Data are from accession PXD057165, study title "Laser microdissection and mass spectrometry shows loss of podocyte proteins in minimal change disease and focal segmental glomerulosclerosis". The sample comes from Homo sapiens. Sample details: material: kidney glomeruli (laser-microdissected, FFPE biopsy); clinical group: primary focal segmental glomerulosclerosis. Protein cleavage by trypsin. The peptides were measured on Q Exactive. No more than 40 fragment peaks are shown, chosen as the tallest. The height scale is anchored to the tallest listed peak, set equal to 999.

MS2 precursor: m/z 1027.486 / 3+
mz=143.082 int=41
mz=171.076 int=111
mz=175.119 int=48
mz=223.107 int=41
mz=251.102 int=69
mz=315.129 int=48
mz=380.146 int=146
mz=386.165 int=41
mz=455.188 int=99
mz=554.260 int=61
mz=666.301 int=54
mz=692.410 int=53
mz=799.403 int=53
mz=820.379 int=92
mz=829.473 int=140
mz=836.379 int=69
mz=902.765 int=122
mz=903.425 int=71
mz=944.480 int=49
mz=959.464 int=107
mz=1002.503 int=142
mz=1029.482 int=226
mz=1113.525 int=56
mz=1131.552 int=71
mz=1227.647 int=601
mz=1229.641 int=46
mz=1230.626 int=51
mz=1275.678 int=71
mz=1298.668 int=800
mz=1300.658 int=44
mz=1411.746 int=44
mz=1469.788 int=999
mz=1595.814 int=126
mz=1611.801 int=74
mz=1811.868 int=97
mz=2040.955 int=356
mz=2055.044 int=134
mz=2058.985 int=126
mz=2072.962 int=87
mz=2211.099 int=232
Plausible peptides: {"GFP[+15.9949]GPP[+15.9949]GP[+15.9949]DGLPGSM[+15.9949]GPP[+15.9949]GTPSVDHGFLVTR": "15%", "GFP[+15.9949]GP[+15.9949]P[+15.9949]GPDGLPGSM[+15.9949]GPP[+15.9949]GTPSVDHGFLVTR": "10%", "GFPGP[+15.9949]P[+15.9949]GP[+15.9949]DGLP[+15.9949]GSMGPP[+15.9949]GTPSVDHGFLVTR": "10%"}
The site of the modification is ambiguous.
Identified fragments under the best match: 175.12 is y1+ | 692.41 is y6+ | 829.47 is y7+ | 944.48 is y8+ | 1227.65 is y11+ | 1595.81 is y15+ | 2040.96 is y20+ | 2072.96 is b23-CH4SO+ | 2211.10 is y22+